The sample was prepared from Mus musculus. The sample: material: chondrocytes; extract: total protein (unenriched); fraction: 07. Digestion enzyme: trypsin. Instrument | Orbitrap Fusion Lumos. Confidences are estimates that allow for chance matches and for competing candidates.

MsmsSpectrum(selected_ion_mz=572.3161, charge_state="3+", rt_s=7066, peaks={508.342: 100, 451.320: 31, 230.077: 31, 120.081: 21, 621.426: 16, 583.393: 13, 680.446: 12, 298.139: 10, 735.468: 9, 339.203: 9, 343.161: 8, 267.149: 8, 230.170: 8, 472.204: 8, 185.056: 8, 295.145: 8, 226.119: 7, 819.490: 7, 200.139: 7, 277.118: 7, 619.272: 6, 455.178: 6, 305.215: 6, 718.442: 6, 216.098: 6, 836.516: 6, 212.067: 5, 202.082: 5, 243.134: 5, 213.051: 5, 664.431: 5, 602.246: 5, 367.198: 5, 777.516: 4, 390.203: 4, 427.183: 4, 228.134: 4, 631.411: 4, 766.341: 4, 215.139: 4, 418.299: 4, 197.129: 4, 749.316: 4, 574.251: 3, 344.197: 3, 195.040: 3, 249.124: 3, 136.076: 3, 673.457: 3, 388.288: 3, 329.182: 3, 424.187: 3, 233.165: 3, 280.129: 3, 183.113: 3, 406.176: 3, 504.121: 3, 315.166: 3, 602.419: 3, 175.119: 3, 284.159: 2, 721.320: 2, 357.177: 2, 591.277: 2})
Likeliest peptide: DNLEFFLTNLGK[TMTpro], confident, 99%
Monoisotopic mass: 1713.9262 Da | Cleavages seen: 10 of 11 | From protein: Fatty acid synthase (Fasn, P19096) | Location: 791-802 | Protein's organism: Mus musculus | Order taken from the database: D1-N2
Peak identities:
mz,ion
120.081,F immonium
197.129,int LT-H2O
200.139,int NL-CO
202.082,a2+
212.067,b2-H2O+
213.051,b2-NH3+
215.139,int LT
216.098,int TN
228.134,int NL
230.077,b2+
243.134,int LE
249.124,int EF-CO
267.149,int FF-CO
277.118,int EF
295.145,int FF
305.215,tag ion
315.166,a3+
329.182,int LTN
343.161,b3+
357.177,int NLE
390.203,int LEF
406.176,int EFF-H2O
424.187,int EFF
451.320,y1+
455.178,b4-NH3+
472.204,b4+
508.342,y2+
591.277,a5+
602.246,b5-NH3+
619.272,b5+
621.426,y3+
718.442,y4-NH3+
735.468,y4+
749.316,b6-NH3+
766.341,b6+
819.490,y5-NH3+
836.516,y5+